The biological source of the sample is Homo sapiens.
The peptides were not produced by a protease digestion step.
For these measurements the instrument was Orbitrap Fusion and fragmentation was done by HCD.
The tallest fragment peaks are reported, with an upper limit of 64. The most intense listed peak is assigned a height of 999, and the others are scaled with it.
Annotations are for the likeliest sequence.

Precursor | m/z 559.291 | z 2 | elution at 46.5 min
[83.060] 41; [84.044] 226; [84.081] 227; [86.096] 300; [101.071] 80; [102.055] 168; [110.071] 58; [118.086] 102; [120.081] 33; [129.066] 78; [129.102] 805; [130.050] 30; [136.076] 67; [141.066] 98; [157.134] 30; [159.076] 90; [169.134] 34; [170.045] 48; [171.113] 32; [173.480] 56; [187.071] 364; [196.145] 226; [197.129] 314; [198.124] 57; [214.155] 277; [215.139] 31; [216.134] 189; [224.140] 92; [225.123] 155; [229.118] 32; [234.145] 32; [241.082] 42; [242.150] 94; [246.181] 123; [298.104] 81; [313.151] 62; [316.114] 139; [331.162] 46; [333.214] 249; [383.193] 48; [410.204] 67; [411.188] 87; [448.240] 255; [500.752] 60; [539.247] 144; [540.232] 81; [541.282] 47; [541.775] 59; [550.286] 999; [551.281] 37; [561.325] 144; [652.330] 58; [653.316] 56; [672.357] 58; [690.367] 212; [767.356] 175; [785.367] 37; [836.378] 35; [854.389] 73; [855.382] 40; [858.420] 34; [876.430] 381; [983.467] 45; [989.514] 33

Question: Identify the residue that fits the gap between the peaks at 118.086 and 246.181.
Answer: They sit 128.095 apart, and that matches lysine (K) (residue mass 128.095).

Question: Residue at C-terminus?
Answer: Residue: valine (V).

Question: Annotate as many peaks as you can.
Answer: {"118.086": "y1", "246.181": "y2", "333.214": "y3", "448.240": "y4", "561.325": "y5", "690.367": "y6", "410.204": "y7++", "876.430": "y8", "989.514": "y9", "242.150": "b2", "785.367": "b7", "500.752": "b9++", "672.357": "y6-H2O", "858.420": "y8-H2O", "224.140": "b2-H2O", "225.123": "b2-NH3", "411.188": "b4-NH3", "539.247": "b5-H2O", "540.232": "b5-NH3", "652.330": "b6-H2O", "653.316": "b6-NH3", "767.356": "b7-H2O", "854.389": "b8-H2O", "983.467": "b9-NH3", "101.071": "a1", "214.155": "a2", "550.286": "precursor-H2O++", "159.076": "int(GE-CO)", "171.113": "int(LG)", "187.071": "int(GE)", "198.124": "int(SK-H2O)", "216.134": "int(SK)", "229.118": "int(ID)", "298.104": "int(GEE-H2O)", "313.151": "int(DSK-H2O)", "316.114": "int(GEE)", "331.162": "int(DSK)", "84.044": "immonium E-H2O", "84.081": "immonium K-NH3", "86.096": "immonium L/I", "102.055": "immonium E"}

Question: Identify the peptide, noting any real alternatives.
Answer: QLGEEIDSKV (0.99)

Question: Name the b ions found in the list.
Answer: b2, b7 and b9.